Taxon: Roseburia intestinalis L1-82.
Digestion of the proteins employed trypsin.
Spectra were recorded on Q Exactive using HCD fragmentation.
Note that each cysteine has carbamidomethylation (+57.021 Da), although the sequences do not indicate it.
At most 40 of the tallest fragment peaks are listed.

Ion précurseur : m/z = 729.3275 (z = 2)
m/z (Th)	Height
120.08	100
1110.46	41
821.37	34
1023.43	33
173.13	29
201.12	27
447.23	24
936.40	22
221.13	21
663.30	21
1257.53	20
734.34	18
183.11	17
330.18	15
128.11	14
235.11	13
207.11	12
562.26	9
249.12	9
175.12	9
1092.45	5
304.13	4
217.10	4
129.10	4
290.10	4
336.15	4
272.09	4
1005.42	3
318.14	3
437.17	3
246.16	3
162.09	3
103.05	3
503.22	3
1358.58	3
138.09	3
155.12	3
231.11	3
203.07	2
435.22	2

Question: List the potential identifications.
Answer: VTFSSDSATDSNAR, probability 99%

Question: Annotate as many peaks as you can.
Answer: 175.12: y1 | 246.16: y2 | 447.23: y4 | 562.26: y5 | 663.30: y6 | 734.34: y7 | 821.37: y8 | 936.40: y9 | 1023.43: y10 | 1110.46: y11 | 1257.53: y12 | 1358.58: y13 | 201.12: b2 | 435.22: b4 | 1005.42: y10-18 | 503.22: y10-18(2+) | 1092.45: y11-18 | 183.11: b2-18 | 330.18: b3-18 | 173.13: a2 | 203.07: int SD | 207.11: int FS-28 | 217.10: int FS-18 | 221.13: int TF-28 | 231.11: int TF-18 | 235.11: int FS | 249.12: int TF | 272.09: int SSD-18 | 290.10: int SSD | 318.14: int TFS-18 | 336.15: int TFS | 437.17: int FSSD | 120.08: immonium F

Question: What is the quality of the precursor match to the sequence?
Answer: Computed m/z 729.3288, giving -1.8 ppm error.

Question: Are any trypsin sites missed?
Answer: No missed cleavages.